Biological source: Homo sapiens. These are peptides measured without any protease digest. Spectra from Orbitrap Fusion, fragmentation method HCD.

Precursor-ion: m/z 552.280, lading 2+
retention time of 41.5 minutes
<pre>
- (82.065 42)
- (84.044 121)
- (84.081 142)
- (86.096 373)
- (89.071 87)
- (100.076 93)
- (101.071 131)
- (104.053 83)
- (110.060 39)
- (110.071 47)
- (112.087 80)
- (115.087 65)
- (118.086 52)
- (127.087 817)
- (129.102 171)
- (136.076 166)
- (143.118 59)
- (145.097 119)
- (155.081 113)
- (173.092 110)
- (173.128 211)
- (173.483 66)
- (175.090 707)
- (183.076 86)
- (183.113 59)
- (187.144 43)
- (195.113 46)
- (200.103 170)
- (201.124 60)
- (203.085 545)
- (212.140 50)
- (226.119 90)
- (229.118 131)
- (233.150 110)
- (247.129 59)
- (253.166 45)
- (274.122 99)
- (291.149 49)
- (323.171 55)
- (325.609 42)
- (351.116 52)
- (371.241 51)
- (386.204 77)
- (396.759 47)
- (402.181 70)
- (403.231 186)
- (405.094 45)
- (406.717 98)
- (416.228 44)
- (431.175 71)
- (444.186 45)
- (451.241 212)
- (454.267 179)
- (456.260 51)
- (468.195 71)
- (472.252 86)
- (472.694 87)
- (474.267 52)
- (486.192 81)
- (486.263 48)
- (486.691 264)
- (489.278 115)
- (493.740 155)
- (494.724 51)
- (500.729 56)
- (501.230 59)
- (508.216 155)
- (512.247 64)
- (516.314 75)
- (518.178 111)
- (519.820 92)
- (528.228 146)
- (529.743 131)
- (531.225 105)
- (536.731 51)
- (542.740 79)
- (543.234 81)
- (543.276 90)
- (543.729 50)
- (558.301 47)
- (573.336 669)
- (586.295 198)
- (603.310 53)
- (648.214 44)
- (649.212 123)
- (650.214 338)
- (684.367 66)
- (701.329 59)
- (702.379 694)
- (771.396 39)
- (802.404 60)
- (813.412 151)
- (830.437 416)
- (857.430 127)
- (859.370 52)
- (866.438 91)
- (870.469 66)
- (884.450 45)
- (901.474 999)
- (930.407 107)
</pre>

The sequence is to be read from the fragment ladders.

The uncharged mass of the precursor at m/z 552.280 (2+) is 1102.545 Da.

y series, read from the C-terminus, beginning at water plus a proton (19.018):
y1 118.086: +99.068 = V
y2 247.129: +129.043 = E
y3 403.231: +156.102 = R
y4 516.314: +113.083 = L/I
y5 573.336: +57.022 = G
y6 702.379: +129.043 = E
y7 830.437: +128.058 = Q
y8 901.474: +71.037 = A
What is left from the last y ion to MH+: 202.08 = a gap (could be A + M, or C + V, or D + S, or T + T, in either order)

Start at 1.007 (a proton) and follow the b series from the N-terminus:
b2 203.085: +202.078 = a gap (could be A + M, or C + V, or D + S, or T + T, in either order)
b3 274.122: +71.037 = A
b4 402.181: +128.059 = Q
b5 531.225: +129.044 = E
b7 701.329: +170.104 = a gap (could be A + V, or G + L/I, in either order)
b8 857.430: +156.101 = R
(MH+ - H2O) less the final b ion: 228.11 = a gap (could be D + L/I, or E + V, or M + P, in either order)

Result: [gap 202.078]AQEGLREV, incomplete where a mass is shown. L is written for L/I.

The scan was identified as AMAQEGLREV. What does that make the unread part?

202.078 = AM (calculated 202.078)
Peptide mass: 1102.544 Da (calculated).

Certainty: 0.99
Fragment matches: 84.044 Imm-E-H2O, 86.096 Imm-L/I, 100.076 y1-H2O, 101.071 Imm-Q, 104.053 Imm-M, 112.087 Imm-R-NH3, 118.086 y1, 175.090 a2, 200.103 int(AQ), 203.085 b2, 229.118 y2-H2O, 247.129 y2, 274.122 b3, 386.204 y3-NH3, 402.181 b4, 403.231 y3, 406.717 y7-H2O²⁺, 451.241 y8²⁺, 456.260 int(EGLR), 493.740 b9²⁺, 516.314 y4, 531.225 b5, 543.276 prec-H2O²⁺, 573.336 y5, 684.367 y6-H2O, 701.329 b7, 702.379 y6, 813.412 y7-NH3, 830.437 y7, 857.430 b8, 884.450 y8-NH3, 901.474 y8